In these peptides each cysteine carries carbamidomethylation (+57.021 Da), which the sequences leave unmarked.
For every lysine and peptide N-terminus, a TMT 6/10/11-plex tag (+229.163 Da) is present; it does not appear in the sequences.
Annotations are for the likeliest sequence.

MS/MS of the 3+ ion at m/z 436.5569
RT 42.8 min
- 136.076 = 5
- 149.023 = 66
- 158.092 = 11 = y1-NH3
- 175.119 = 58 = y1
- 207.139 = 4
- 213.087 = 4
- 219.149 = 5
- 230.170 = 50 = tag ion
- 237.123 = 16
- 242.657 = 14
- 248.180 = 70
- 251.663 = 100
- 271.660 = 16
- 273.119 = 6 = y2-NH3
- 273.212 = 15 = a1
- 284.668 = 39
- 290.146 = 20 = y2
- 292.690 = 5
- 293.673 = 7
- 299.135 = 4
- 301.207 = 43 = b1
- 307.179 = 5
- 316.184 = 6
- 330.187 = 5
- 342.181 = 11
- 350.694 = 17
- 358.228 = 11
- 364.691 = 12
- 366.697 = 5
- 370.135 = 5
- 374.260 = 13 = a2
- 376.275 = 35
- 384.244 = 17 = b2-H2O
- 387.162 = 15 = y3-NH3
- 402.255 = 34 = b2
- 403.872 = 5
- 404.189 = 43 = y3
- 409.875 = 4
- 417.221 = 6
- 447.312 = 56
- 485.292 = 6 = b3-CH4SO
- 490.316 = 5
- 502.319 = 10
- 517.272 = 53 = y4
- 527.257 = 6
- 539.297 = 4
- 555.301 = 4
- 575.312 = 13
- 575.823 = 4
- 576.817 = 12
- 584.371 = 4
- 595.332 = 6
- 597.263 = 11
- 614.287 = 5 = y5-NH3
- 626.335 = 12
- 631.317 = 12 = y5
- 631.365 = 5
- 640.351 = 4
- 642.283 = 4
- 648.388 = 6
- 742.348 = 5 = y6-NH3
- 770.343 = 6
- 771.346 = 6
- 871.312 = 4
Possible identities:
1. ATM(ox)QNLNDR, high, 99%
Modified residues: oxidation on M3
Calculated mass: 1306.6502 Da
Mass error: -1.0 ppm
Backbone bonds with an ion: 7 of 8
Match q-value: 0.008
Measured neutral mass: 1306.649 Da
Residues the ladder does not order: M3-Q4

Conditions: The analysed material came from Homo sapiens. The sample: material: lung tissue; clinical group: never-smoker lung adenocarcinoma without EGFR or ALK alteration; extract: tryptic peptides, high-pH reversed-phase fraction, global proteome; fraction: 12. Proteolysis: trypsin. The peptide ions were fragmented by HCD; the mass spectrometer was Q Exactive.